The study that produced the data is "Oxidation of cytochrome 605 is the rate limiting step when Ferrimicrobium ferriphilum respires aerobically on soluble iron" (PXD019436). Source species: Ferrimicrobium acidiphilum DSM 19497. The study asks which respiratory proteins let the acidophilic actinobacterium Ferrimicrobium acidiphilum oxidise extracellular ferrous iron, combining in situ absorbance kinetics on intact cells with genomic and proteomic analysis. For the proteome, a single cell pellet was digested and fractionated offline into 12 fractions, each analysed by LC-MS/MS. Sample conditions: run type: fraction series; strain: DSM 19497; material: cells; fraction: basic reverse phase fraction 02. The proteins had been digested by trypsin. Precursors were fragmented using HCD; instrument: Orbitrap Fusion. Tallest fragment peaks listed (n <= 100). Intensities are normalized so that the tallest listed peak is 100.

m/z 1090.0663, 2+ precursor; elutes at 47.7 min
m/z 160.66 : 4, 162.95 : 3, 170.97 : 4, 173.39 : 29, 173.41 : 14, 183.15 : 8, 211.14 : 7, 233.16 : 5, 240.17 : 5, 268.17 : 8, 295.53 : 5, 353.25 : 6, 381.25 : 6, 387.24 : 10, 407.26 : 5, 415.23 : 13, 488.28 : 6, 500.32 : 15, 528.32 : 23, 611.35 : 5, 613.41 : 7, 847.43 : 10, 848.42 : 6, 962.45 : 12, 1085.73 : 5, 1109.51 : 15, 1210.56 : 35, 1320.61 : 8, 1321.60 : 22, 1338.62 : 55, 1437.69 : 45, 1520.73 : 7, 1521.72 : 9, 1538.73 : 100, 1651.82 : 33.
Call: IFGPIITVQTFDTEEEAIR
Conf.: very high
Modified residues: none
Precursor mass error: -1.3 ppm
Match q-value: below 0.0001
Specificity: one end was not made by the enzyme
Residues the ladder does not order: I1-P4, T13-E15, E16-R19
Explained peaks: 1538.73: y13, 1338.62: y11, 1437.69: y12, 1210.56: y10, 1651.82: y14, 528.32: b5, 1321.60: y11-NH3, 500.32: a5, 1109.51: y9, 415.23: b4, 962.45: y8, 387.24: a4, 847.43: y7, 1521.72: y13-NH3, 268.17: int GPI, 1320.61: y11-H2O, 183.15: int PI-CO, 211.14: int PI, 1520.73: y13-H2O, 488.28: y4, 381.25: int GPII, 233.16: a2